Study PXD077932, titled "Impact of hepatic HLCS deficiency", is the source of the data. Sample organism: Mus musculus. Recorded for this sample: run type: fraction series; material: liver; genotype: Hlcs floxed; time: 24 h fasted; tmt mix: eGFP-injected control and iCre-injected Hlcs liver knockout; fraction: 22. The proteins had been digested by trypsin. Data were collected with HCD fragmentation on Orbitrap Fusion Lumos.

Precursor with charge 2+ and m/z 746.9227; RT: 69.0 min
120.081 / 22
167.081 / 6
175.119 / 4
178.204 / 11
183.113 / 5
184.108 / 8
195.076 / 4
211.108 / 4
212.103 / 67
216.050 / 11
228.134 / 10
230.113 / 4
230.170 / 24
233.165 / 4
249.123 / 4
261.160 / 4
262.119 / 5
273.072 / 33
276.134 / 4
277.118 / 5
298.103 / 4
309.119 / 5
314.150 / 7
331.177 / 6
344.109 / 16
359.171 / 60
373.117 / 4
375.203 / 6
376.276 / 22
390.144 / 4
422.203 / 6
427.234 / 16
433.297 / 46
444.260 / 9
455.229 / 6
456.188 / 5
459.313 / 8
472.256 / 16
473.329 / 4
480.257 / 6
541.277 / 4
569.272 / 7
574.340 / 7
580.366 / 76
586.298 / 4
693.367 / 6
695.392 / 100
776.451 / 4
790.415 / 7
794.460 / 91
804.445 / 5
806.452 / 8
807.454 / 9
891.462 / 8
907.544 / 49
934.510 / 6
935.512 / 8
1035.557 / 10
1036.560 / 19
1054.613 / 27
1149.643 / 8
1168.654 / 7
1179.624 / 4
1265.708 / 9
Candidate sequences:
  LNPNFLVDFGK[TMT6plex] (0.99)
PTMs: a TMT 6/10/11-plex tag on K11 | Calculated mass: 1491.8289 Da | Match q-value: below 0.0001 | Measured neutral mass: 1491.831 Da
What each peak is:
695.39 y4
794.46 y5
580.37 y3
212.10 internal-NP
359.17 internal-PNF
907.54 y6
433.30 y2
1054.61 y7
230.17 cleaved tag
376.28 y1
120.08 immonium F
472.26 internal-PNFL
228.13 b2
1265.71 y9
184.11 internal-NP-CO
1168.65 y8
569.27 b5-NH3
375.20 internal-NFL
422.20 b4-NH3
262.12 internal-NF
261.16 internal-FL
586.30 b5
211.11 b2-NH3
233.17 internal-FL-CO
776.45 y5-H2O